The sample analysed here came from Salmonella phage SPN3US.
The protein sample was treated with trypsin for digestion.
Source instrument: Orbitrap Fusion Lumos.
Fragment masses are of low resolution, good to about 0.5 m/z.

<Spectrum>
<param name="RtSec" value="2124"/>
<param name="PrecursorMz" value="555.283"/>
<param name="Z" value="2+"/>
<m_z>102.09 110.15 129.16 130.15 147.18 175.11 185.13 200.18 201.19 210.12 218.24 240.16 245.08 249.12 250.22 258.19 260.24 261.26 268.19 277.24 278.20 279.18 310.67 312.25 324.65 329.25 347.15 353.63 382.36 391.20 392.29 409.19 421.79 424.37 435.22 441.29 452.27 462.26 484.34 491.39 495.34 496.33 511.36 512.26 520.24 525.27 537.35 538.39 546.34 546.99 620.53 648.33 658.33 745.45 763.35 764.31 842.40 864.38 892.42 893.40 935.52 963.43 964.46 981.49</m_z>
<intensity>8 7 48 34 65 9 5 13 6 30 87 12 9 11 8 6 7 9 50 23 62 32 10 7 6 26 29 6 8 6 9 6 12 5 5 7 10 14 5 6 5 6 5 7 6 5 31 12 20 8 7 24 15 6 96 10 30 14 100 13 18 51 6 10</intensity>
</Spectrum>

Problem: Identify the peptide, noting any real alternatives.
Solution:
1. [-17.0265]-QRPSPVDEAK [99%]

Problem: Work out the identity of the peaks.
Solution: 129.16 (y1-H2O+), 147.18 (y1+), 200.18 (y2-H2O+), 218.24 (y2+), 240.16 (a2+), 268.19 (b2+), 324.65 (b6++), 329.25 (y3-H2O+), 347.15 (y3+ or b3-H2O+), 421.79 (y8++), 424.37 (a4+), 435.22 (b4-NH3+), 452.27 (b4+), 462.26 (y4+), 546.34 (p-H2O++), 648.33 (b6+), 658.33 (y6+), 763.35 (b7+), 764.31 (b7+ isotope), 842.40 (y8+), 864.38 (a8+), 892.42 (b8+), 893.40 (b8+ isotope), 963.43 (b9+), 964.46 (b9+ isotope), 981.49 (y9-NH3+)

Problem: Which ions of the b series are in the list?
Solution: b2, b4, b6, b7, b8 and b9.

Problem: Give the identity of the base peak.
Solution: The ion b8+ gives the peak at m/z 892.42; it corresponds to the first 8 residues (QRPSPVDE), charge 1+.

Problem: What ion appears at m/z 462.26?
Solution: The ion y4+ accounts for m/z 462.26: the last 4 residues (DEAK), charge 1+.